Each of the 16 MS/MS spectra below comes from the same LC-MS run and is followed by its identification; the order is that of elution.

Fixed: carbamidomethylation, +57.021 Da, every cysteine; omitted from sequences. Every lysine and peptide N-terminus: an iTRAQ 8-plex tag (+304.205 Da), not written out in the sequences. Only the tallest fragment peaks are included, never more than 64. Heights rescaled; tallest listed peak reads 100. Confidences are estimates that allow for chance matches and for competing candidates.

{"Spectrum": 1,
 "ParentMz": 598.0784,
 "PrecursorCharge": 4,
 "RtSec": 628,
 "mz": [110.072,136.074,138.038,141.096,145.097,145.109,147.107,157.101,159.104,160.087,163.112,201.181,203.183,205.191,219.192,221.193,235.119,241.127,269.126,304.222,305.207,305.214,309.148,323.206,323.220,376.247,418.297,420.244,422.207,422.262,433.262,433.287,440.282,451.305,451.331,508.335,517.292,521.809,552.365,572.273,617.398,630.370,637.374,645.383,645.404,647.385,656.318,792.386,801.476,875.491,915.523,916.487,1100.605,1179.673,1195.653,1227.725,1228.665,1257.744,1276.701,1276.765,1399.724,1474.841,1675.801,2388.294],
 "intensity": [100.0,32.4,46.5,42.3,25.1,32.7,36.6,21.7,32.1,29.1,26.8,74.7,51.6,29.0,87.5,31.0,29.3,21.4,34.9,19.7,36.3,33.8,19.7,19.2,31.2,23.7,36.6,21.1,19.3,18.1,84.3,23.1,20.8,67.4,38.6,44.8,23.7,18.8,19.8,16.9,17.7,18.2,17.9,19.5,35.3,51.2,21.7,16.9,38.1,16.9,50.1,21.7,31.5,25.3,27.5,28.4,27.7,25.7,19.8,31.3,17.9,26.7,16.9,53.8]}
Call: QLTPGNPTPHGGGLIHGK
Conf.: 0.90
What each peak is: 110.07 immonium H, 915.52 b6, 508.34 y2, 801.48 b5, 645.40 y3, 305.21 intact tag, 1276.77 y10, 1474.84 y12, 1179.67 y9, 323.21 y3(2+), 521.81 y8(2+), 630.37 b3-17

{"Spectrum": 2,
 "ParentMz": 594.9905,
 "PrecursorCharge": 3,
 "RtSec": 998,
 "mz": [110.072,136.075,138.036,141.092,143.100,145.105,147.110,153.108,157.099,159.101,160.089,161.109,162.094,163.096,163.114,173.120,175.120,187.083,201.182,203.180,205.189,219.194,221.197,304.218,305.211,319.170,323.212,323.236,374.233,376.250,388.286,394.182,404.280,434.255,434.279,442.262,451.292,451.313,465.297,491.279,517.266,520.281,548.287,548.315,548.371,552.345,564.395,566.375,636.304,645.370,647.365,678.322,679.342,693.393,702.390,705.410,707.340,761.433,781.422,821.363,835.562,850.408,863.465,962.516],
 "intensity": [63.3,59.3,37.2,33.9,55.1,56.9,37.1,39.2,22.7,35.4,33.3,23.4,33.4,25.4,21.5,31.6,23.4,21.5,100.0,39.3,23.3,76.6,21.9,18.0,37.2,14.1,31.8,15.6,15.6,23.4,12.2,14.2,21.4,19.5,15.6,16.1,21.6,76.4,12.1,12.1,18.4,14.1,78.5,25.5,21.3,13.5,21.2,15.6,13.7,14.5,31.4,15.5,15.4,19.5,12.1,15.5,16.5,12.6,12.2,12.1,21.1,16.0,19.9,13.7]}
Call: AGDVLSDEQIK
Conf.: 0.90
What each peak is: 451.31 y1, 305.21 intact tag, 647.37 b4, 376.25 b1, 564.40 y2, 962.52 b7

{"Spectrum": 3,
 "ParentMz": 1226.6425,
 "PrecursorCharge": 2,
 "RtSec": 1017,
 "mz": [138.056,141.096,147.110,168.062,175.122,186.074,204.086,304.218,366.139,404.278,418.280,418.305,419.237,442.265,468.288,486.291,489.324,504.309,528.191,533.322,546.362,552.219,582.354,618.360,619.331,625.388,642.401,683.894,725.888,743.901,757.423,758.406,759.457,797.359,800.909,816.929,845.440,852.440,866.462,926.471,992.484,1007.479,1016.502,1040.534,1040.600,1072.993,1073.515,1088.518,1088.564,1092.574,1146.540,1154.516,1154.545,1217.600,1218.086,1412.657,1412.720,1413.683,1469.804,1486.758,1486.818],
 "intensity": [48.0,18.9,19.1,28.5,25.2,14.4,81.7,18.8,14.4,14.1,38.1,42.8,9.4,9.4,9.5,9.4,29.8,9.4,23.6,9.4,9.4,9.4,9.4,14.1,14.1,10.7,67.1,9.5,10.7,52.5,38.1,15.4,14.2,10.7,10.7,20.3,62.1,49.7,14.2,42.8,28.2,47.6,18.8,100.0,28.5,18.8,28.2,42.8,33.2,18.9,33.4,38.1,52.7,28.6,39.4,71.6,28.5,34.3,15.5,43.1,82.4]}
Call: VEFGDATTTADPADDPTIRR
Conf.: 0.90
What each peak is: 1040.53 y9, 1412.66 b11, 642.40 y5, 852.44 b5, 926.47 y8-17, 1218.09 parent-17(2+), 757.42 y6, 1217.60 parent-18(2+), 175.12 y1, 404.28 b1, 625.39 y5-17, 800.91 y15(2+), 468.29 internal PTIR, 533.32 b2

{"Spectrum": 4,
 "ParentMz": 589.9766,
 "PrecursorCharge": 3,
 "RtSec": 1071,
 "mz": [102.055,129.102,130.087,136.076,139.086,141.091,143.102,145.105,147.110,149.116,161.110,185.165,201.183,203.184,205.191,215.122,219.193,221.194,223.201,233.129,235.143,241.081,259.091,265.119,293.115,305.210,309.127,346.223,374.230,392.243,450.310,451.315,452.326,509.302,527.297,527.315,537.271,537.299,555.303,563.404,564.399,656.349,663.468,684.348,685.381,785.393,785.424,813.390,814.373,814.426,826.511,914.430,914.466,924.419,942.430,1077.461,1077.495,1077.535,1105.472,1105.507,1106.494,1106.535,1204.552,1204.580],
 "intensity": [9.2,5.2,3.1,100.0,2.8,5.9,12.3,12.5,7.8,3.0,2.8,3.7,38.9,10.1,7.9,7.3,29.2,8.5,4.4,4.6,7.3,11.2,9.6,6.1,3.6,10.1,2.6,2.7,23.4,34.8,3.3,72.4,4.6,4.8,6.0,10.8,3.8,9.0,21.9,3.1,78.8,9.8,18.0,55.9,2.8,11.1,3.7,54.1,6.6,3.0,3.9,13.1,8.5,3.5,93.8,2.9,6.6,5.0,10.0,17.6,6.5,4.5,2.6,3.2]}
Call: SYEEEYVLK
Conf.: 0.99
What each peak is: 136.08 immonium Y, 942.43 b5, 564.40 y2, 451.32 y1, 684.35 b3, 813.39 b4, 392.24 b1, 555.30 b2, 663.47 y3, 241.08 internal EE-18, 785.39 a4, 527.32 a2, 305.21 intact tag, 656.35 a3, 259.09 internal EE, 102.06 immonium E, 537.30 b2-18, 924.42 b5-18

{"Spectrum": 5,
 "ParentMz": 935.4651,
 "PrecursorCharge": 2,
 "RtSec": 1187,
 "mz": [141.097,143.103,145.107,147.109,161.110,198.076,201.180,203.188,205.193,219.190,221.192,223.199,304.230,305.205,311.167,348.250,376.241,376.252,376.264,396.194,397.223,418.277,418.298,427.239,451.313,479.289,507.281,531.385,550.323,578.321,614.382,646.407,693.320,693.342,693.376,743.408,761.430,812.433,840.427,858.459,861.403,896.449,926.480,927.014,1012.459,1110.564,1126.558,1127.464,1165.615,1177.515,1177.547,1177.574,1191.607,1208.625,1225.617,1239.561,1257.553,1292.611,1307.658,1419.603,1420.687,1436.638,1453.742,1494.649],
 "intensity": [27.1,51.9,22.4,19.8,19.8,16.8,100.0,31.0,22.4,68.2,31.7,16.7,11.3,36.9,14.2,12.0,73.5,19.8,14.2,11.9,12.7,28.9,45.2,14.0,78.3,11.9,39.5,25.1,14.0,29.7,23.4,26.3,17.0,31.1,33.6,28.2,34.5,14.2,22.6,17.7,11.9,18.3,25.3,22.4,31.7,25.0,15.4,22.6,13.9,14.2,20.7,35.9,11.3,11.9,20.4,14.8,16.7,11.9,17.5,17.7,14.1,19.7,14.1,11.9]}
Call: AMADFGDDEYK
Conf.: 0.99
What each peak is: 451.31 y1, 507.28 b2, 1177.57 y7, 1012.46 b7, 693.34 b4, 578.32 b3, 614.38 y2, 840.43 b5, 376.25 b1, 1419.60 b10, 858.46 y4, 550.32 a3, 348.25 a1, 479.29 a2, 1292.61 y8, 1494.65 y10

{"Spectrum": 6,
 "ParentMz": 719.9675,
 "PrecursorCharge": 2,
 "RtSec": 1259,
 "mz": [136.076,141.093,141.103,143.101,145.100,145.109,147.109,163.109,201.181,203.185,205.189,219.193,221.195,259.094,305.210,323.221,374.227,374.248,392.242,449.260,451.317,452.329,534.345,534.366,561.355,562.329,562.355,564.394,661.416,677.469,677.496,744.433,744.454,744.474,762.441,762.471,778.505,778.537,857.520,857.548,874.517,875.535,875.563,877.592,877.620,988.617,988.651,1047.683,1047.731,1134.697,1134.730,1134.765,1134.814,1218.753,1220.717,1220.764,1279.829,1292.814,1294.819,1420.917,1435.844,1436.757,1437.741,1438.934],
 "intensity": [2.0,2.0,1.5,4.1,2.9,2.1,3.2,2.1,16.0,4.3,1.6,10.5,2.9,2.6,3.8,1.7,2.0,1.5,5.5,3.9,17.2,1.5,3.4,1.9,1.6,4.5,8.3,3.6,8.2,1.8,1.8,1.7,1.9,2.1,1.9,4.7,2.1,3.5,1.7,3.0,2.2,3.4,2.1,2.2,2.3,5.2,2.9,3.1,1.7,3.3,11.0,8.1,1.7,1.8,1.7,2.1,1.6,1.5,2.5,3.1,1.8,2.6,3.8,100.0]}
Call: SGIVTIIK
Conf.: 0.99
What each peak is: 451.32 y1, 562.36 b3, 661.42 b4, 392.24 b1, 762.47 b5, 449.26 b2, 305.21 intact tag, 564.39 y2, 778.54 y4, 534.35 a3, 857.55 b6-18, 988.65 b7, 877.59 y5, 875.56 b6, 744.45 b5-18, 677.50 y3

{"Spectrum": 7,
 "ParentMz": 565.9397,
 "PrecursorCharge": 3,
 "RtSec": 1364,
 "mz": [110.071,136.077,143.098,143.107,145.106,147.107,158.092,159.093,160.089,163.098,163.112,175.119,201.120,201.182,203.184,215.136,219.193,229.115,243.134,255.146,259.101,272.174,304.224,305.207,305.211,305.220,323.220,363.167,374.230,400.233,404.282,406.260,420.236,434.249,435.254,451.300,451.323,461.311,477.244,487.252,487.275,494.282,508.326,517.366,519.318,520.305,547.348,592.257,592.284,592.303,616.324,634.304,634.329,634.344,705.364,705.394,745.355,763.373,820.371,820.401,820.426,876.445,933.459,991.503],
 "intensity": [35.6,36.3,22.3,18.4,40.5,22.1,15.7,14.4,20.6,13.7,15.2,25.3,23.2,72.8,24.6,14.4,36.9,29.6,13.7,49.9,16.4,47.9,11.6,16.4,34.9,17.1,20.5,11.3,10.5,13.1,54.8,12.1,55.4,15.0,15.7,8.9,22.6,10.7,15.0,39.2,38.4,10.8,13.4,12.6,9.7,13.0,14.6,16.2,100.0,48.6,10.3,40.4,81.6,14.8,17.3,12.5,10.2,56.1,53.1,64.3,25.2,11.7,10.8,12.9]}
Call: DGDLDLEFSQPR
Conf.: 0.99
What each peak is: 592.28 b3, 634.33 y5, 820.40 b5, 763.37 y6, 420.24 b1, 255.15 y2-17, 272.17 y2, 305.21 intact tag, 175.12 y1, 705.36 b4, 158.09 y1-17, 400.23 y3, 991.50 y8, 876.45 y7, 363.17 internal FSQ, 616.32 y5-18, 745.36 y6-18

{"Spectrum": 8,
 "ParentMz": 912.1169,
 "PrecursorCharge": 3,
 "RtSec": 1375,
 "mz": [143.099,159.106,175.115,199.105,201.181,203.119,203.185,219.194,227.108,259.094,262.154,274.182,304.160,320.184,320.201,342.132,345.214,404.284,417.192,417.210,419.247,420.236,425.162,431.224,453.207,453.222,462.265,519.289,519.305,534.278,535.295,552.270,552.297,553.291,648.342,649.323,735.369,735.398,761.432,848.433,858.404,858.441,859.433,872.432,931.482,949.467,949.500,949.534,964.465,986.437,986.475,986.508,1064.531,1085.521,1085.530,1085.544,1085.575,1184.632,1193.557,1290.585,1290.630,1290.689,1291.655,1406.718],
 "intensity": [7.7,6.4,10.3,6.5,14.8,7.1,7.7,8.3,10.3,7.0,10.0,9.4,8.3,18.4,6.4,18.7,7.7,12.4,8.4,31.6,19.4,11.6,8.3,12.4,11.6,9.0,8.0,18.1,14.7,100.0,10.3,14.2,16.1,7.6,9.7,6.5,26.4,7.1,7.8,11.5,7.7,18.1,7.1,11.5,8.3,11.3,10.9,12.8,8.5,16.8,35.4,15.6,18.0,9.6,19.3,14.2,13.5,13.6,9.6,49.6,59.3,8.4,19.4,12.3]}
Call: NDPPSGNVVMEPEDTLSEGSISR
Conf.: 0.99
What each peak is: 534.28 b2, 1290.63 y12, 986.48 b7, 735.37 y7, 342.13 internal PED, 519.29 y5, 1064.53 y10, 1085.54 b8, 1184.63 b9, 453.21 internal PPSGN, 848.43 y8, 872.43 b6, 949.50 y9, 262.15 y2, 648.34 y6, 1193.56 y11, 931.48 y9-18, 462.27 y4

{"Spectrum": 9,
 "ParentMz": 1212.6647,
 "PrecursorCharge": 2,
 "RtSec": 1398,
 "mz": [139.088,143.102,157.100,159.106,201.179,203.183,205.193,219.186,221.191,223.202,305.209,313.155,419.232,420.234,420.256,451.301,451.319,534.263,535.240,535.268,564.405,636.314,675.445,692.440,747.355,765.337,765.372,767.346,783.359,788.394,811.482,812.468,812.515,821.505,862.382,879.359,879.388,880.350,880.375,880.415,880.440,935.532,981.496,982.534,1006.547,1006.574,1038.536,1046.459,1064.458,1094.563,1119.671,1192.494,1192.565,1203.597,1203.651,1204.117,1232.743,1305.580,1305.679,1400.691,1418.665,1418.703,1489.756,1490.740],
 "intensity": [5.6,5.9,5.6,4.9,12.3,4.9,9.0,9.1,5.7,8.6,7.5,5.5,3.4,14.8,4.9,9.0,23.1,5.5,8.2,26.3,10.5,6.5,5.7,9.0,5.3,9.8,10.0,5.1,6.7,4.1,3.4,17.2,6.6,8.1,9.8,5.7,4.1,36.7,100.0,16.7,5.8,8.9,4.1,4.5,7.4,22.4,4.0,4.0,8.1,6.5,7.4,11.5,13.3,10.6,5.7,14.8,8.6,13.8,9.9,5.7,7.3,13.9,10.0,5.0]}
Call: DDTEDPSQLIANEQLK
Conf.: 0.99
What each peak is: 880.38 b5, 535.27 b2, 451.32 y1, 1006.57 y6, 420.23 b1, 1204.12 parent-17(2+), 1418.70 b10, 564.41 y2, 765.37 b4, 1489.76 b11, 862.38 b5-18, 935.53 y5, 1232.74 y8, 821.51 y4, 1064.46 b7, 1119.67 y7, 636.31 b3, 675.45 y3-17, 1203.65 parent-18(2+), 1400.69 b10-18, 747.36 b4-18, 1046.46 b7-18

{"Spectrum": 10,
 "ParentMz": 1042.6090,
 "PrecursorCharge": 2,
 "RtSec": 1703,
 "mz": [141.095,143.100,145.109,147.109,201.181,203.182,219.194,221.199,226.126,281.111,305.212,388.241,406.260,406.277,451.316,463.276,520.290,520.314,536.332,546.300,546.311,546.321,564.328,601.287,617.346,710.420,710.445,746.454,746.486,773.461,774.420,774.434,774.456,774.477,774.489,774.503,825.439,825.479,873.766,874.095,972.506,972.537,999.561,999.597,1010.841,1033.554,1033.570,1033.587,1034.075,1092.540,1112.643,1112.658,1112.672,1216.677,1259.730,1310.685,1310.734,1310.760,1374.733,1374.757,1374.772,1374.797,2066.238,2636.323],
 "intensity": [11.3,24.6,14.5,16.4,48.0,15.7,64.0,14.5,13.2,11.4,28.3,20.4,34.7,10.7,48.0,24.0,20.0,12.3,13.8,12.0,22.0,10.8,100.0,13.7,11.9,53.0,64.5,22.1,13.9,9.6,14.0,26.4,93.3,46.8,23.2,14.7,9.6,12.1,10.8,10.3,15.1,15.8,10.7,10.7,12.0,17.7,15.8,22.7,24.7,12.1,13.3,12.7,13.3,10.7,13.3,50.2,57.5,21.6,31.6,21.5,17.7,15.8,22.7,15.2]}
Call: TGTPLPQLFDGTTK
Conf.: 0.99
What each peak is: 564.33 b3, 710.45 y4, 1310.73 y9, 451.32 y1, 774.48 b5, 406.26 b1, 305.21 intact tag, 1034.08 parent-17(2+), 463.28 b2, 1033.59 parent-18(2+), 1374.76 b10, 972.54 y6, 536.33 a3, 1259.73 b9, 1112.66 b8, 546.32 b3-18, 999.56 b7

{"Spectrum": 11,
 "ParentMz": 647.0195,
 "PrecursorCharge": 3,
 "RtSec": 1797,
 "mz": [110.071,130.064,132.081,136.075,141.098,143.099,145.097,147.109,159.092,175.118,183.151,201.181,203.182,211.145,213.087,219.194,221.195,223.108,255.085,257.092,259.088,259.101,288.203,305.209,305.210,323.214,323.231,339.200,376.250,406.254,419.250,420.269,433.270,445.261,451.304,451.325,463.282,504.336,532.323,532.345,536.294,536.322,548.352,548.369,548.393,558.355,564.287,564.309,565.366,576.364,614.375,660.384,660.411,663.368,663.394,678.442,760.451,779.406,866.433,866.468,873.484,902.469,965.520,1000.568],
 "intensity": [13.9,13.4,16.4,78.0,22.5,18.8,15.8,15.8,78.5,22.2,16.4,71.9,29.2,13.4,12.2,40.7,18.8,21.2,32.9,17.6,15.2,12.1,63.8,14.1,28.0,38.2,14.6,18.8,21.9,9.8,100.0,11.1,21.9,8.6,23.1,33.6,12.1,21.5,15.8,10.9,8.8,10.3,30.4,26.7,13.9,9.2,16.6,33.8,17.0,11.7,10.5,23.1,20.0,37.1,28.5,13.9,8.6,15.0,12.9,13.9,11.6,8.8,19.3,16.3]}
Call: AGMVPLQMELGGK
Conf.: 0.90
What each peak is: 663.37 b4, 564.31 b3, 451.33 y1, 305.21 intact tag, 376.25 b1, 433.27 b2, 565.37 y3, 678.44 y4, 536.32 a3

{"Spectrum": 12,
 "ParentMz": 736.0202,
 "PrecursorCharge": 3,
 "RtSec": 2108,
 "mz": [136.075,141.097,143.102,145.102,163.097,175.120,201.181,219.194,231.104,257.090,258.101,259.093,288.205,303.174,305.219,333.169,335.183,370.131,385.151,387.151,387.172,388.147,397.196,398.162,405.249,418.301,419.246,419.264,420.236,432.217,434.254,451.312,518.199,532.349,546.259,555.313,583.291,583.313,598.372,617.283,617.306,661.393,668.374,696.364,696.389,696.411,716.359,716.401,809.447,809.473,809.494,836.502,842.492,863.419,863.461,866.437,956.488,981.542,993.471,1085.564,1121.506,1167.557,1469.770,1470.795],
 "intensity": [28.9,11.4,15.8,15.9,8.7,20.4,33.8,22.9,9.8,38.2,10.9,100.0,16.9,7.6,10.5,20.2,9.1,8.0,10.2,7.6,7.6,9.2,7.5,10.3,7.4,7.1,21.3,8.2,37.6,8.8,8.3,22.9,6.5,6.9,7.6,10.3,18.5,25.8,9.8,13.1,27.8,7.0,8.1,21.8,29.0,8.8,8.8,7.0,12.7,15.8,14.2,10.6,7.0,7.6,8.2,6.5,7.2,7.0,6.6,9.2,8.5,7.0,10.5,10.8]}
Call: DYLLM[Oxidation]EEEFVANQER
Conf.: 0.99
What each peak is: 420.24 b1, 696.39 b3, 136.08 immonium Y, 617.31 y5, 583.31 b2, 175.12 y1, 809.47 b4, 617.28 y10-17(2+), 555.31 a2, 1085.56 b6, 432.22 y3, 716.36 y6, 1121.51 y9, 546.26 y4, 956.49 b5

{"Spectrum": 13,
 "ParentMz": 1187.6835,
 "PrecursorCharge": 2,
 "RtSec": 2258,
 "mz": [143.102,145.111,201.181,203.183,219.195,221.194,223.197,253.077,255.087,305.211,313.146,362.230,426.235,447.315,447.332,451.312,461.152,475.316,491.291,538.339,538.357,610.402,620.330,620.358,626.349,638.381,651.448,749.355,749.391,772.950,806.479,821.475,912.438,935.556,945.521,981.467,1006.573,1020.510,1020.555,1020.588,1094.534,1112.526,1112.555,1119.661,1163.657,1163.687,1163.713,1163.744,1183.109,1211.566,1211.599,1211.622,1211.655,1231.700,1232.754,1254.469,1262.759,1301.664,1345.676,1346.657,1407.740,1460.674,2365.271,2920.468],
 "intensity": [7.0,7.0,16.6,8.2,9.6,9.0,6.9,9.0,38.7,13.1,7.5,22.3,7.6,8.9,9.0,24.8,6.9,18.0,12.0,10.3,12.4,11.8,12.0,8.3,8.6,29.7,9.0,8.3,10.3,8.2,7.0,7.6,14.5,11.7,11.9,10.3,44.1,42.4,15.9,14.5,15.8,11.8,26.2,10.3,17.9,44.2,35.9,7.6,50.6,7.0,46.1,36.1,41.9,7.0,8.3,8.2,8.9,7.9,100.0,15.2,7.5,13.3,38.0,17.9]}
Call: WEEYSLVPSSQIISK
Conf.: 0.99
What each peak is: 1163.69 y8, 1211.62 b7, 1112.56 b6, 451.31 y1, 1094.53 b6-18, 912.44 b4, 305.21 intact tag, 538.36 y2, 491.29 b1, 620.33 b2, 981.47 b5-18, 1262.76 y9, 626.35 internal PSSQII

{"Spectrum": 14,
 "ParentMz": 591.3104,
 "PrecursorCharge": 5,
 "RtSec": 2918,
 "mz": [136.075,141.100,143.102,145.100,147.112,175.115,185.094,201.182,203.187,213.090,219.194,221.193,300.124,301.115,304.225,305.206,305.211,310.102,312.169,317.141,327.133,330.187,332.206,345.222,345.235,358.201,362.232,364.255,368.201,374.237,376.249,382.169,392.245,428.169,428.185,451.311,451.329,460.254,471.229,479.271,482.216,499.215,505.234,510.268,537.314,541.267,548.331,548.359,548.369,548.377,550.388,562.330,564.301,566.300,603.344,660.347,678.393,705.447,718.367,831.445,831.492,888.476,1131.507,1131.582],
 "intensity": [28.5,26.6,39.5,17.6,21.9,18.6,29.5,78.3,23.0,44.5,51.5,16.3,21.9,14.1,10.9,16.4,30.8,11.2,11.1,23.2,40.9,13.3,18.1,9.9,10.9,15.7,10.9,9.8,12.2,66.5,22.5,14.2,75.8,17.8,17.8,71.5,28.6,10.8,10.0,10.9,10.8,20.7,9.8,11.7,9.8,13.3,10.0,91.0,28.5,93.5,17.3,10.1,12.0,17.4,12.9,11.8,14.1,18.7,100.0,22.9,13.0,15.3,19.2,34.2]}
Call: SPNDIGADGIAFFIAAPDSQIPK
Conf.: 0.90
What each peak is: 718.37 b4, 392.25 b1, 451.31 y1, 305.21 intact tag, 548.37 y2, 831.45 b5, 888.48 b6, 301.12 internal GADG, 603.34 b3, 364.26 a1

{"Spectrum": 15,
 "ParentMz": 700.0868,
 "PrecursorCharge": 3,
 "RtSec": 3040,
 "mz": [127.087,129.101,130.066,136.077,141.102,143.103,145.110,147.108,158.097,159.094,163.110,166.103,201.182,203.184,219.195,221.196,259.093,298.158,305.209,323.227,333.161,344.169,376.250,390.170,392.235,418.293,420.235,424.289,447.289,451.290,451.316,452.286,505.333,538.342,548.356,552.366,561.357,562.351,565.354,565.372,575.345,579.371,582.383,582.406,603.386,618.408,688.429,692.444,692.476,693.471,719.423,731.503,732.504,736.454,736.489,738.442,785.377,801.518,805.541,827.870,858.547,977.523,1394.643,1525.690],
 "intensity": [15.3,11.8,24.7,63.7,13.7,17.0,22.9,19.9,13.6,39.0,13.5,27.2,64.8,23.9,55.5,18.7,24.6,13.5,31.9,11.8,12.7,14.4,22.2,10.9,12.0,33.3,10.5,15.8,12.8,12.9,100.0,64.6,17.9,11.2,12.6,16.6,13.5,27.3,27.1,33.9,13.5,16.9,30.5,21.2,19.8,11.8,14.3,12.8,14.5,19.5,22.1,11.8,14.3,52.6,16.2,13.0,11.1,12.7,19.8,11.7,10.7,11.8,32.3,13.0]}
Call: AQALLQQMASLTSK
Conf.: 0.90
What each peak is: 451.32 y1, 376.25 b1, 688.43 b4, 575.35 b3, 801.52 b5, 538.34 y2

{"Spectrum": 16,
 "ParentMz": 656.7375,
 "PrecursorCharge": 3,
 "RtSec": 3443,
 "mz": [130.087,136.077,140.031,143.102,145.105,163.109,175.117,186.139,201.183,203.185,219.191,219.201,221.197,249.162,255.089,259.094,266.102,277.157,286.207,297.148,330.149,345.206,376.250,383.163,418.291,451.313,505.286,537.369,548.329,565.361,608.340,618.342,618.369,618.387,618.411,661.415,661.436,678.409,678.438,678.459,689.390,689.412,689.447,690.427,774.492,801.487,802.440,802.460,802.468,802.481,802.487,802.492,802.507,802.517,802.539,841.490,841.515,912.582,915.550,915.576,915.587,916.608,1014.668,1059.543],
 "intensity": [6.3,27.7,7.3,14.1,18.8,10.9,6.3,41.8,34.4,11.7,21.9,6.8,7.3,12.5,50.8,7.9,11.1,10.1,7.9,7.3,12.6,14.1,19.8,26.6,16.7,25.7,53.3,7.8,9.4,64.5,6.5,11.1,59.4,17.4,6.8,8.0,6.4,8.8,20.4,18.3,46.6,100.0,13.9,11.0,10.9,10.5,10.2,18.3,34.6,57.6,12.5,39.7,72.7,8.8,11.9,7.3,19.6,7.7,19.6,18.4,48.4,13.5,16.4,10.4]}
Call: AELALLVLYLNK
Conf.: 0.99
What each peak is: 689.41 b4, 565.36 y2, 618.37 b3, 505.29 b2, 915.59 b6, 802.49 b5, 136.08 immonium Y, 451.31 y1, 678.44 y3, 376.25 b1, 841.52 y4, 1014.67 b7, 548.33 y2-17, 661.42 y3-17

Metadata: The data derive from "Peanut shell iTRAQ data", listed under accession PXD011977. The sample comes from Arachis hypogaea. Experimental condition: run type: fraction series; material: shell; extract: high-pH reversed-phase peptide fraction; itraq channels: mixed treatment conditions. The proteins had been digested by trypsin. Analysis was carried out on TripleTOF 5600.